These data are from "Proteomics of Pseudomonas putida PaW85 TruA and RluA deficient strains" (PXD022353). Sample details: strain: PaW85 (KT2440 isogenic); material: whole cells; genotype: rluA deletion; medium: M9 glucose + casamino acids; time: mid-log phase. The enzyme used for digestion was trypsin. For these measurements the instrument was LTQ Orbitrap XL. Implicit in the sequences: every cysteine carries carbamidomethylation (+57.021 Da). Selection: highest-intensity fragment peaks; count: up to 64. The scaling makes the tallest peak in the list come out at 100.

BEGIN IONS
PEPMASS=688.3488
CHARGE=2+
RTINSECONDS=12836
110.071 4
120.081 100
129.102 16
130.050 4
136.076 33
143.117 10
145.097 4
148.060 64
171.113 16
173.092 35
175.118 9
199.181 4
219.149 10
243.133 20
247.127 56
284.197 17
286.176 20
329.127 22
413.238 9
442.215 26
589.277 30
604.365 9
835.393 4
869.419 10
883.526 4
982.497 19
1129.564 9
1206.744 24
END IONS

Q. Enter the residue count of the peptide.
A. 12 residues in total.

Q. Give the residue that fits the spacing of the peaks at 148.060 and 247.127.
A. The interval measures 99.067 and matches valine (V), residue mass 99.068.

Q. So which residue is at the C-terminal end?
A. It is glutamate (E).

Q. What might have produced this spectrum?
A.
1) GLLEQPACLFVE (almost certain, 99%)

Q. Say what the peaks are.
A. 120.08 imm(F) | 130.05 y1-H2O | 143.12 a2 | 148.06 y1 | 171.11 b2 | 243.13 int(LE) | 247.13 y2 | 284.20 b3 | 329.13 int(PAC) | 413.24 b4 | 589.28 int(PACLF) | 835.39 y7 | 869.42 b8 | 982.50 b9 | 1129.56 b10